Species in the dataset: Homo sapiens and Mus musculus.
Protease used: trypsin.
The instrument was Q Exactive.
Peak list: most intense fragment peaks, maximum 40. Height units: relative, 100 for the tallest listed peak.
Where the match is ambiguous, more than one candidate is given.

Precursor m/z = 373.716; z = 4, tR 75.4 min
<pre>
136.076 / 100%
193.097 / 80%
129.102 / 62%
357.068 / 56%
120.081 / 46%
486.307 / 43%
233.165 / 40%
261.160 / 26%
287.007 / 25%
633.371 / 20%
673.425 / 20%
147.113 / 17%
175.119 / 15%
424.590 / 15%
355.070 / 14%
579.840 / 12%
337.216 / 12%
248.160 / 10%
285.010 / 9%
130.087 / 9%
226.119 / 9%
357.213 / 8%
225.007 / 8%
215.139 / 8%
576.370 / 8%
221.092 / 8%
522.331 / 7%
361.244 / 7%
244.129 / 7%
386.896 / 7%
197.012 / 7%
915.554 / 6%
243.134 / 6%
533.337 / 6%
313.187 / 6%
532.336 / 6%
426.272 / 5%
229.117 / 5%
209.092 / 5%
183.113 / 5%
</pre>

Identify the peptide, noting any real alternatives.
GYLDKLEPSKITK
Confidence in the match: near certain
Close rivals: none close

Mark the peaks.
147.113 → y1 +K
248.160 → y2 +T
361.244 → y3 +I
576.370 → y5 +SK
673.425 → y6 +P
337.216 → y6++
915.554 → y8 +LE
522.331 → y9++ +K
579.840 → y10++ +D
386.896 → y10+++
424.590 → y11+++ +L
221.092 → b2 +GY
129.102 → y1-H2O
130.087 → y1-NH3
193.097 → a2
215.139 → IT internal
229.117 → LD internal
243.134 → LE internal
244.129 → DK internal
313.187 → PSK internal
357.213 → LDK internal
426.272 → PSKI internal
136.076 → Y immonium

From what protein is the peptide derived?
ATP synthase F(1) complex subunit alpha, mitochondrial (ATP5F1A, P25705, Homo sapiens), residues 494 to 506; the same sequence is also encoded elsewhere (other genes: 1).

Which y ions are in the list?
y1, y2, y3, y5, y6, y8, y9, y10 and y11.

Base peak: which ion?
m/z 136.076 = Y immonium; the immonium ion of tyrosine.

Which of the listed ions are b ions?
b2.